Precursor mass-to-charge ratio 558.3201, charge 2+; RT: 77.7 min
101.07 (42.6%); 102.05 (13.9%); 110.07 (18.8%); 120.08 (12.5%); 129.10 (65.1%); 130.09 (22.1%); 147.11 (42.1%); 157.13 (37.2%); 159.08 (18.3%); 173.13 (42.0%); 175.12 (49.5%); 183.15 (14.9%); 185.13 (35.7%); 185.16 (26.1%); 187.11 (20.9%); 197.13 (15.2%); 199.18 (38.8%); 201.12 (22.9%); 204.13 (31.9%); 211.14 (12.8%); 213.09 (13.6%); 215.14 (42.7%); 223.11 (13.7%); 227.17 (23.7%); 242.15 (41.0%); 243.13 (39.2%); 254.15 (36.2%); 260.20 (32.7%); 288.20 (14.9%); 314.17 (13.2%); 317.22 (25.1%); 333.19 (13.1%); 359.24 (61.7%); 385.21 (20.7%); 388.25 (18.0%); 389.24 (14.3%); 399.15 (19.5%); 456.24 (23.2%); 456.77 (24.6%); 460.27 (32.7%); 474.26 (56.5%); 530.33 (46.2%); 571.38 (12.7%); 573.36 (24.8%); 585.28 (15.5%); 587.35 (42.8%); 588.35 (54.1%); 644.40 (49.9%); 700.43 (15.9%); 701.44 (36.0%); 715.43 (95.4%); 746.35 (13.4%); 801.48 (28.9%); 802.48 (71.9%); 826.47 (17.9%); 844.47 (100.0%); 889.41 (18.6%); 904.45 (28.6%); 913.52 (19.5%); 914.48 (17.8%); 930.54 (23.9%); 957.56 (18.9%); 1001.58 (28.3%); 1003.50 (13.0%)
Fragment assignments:
147.11,y1
260.20,y2
389.24,y3
460.27,y4
573.36,y5
644.40,y6
715.43,y7
844.47,y8
957.56,y9
159.08,b2
129.10,y1-H2O
130.09,y1-NH3
826.47,y8-H2O
254.15,b3-H2O
385.21,int. IEAA
102.05,imm. E
Shortlist:
1) ASIEAALAEIK (99%)
Molecular formula: C49H86N12O17
Bond coverage: 9 of 10
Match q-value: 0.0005
Protein: Tyrosine--tRNA ligase 2 (tyrS2, Q9KU92)
Protein positions: 2-12
Species: Vibrio cholerae
Neutral mass: 1114.626 Da
Order not shown by the fragments: A1-S2

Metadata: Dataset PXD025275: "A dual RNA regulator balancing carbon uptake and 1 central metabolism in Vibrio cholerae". The sample is from Vibrio cholerae O1 biovar El Tor str. N16961. Conditions of this sample: material: cell lysate immunoprecipitate; genotype: wild type with SPA-tagged vcdP over-expression plasmid; treatment: anti-FLAG pull-down; medium: LB; time: mid-log phase. The peptides result from digestion with trypsin. Fragmentation was carried out by HCD, with Q Exactive Plus as the instrument.